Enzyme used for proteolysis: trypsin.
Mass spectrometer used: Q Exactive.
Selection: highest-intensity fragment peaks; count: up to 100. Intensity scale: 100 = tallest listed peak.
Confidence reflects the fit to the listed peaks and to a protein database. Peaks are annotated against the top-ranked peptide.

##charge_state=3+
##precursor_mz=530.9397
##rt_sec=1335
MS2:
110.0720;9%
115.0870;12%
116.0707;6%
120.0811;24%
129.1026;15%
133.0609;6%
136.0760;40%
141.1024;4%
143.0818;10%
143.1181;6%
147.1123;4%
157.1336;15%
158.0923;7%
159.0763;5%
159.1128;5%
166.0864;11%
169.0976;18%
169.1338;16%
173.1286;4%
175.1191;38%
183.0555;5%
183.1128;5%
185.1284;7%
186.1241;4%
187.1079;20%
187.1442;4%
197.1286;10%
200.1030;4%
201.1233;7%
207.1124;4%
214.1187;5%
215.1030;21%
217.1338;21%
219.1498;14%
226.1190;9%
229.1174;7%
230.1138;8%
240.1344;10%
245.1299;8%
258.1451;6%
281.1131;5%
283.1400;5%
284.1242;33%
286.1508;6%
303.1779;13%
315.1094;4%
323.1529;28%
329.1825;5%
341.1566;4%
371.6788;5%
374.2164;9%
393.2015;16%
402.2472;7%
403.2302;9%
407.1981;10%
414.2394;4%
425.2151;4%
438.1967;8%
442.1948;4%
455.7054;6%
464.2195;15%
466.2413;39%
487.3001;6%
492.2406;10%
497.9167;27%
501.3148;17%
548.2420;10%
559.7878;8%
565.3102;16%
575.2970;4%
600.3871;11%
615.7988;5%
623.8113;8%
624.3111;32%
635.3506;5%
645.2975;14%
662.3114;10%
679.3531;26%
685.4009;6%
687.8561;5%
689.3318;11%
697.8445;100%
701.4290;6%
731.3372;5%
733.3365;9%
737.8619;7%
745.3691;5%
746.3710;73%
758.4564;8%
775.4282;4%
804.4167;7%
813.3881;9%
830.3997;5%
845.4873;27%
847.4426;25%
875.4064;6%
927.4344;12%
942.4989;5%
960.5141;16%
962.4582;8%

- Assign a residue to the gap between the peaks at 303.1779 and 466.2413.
  The spacing of 163.0634 matches tyrosine (Y), whose residue mass is 163.0633.

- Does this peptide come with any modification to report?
  Nope.

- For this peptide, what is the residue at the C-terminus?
  Arginine, written R.

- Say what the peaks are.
  175.1191: y1 +R, 303.1779: y2 +Q, 466.2413: y3 +Y, 565.3102: y4 +V, 679.3531: y5 +N, 847.4426: y7 +PA, 559.7878: y9++ +RD, 624.3111: y10++ +E, 697.8445: y11++ +F, 746.3710: y12++ +P, 497.9167: y12+++, 197.1286: b2 +VP, 158.0923: y1-NH3, 286.1508: y2-NH3, 615.7988: y10-NH3++, 689.3318: y11-NH3++, 737.8619: y12-NH3++, 169.1338: a2, 141.1024: internal-PA-CO, 169.0976: internal-PA, 186.1241: internal-NV-CO, 214.1187: internal-NV, 217.1338: internal-PF-CO, 245.1299: internal-PF, 283.1400: internal-PAN, 284.1242: internal-DPA, 645.2975: internal-PFERD, 120.0811: imm(F), 136.0760: imm(Y)

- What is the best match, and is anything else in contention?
  VPFERDPANVYQR, probability 99%